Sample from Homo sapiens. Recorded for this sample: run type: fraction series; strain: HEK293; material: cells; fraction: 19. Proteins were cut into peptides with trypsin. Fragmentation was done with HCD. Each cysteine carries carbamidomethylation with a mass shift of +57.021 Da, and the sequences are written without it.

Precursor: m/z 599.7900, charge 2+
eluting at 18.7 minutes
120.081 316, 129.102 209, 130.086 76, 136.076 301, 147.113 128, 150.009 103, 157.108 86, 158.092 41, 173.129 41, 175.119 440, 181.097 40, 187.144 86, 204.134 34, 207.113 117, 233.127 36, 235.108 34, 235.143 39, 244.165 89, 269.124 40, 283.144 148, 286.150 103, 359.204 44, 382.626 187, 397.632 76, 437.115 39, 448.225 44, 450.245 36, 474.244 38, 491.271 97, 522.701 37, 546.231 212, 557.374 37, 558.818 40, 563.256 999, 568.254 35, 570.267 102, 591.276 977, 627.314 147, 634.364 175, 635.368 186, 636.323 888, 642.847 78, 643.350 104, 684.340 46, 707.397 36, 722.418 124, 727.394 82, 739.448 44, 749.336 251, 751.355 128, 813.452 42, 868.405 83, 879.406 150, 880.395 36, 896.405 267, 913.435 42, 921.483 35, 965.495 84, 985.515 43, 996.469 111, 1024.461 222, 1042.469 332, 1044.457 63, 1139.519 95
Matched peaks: 120.08 = imm F; 136.08 = imm Y; 157.11 = y1-H2O; 158.09 = y1-NH3; 175.12 = y1; 286.15 = y2-NH3; 448.23 = b3; 450.25 = y3; 546.23 = b4-NH3; 563.26 = b4; 591.28 = precursor-NH3++; 636.32 = y4; 749.34 = b5; 751.36 = y5; 868.41 = a6; 879.41 = y6; 896.41 = b6; 996.47 = a7; 1024.46 = b7; 1042.47 = y7
Leading candidate: RYQDWFQR
Probability correct: 99%
Modifications: none
Molecular formula: C55H75N17O14
Calculated monoisotopic mass: 1197.5679 Da
Share of listed intensity explained: 64%
Bonds covered: 7 of 7
Order taken from the database: none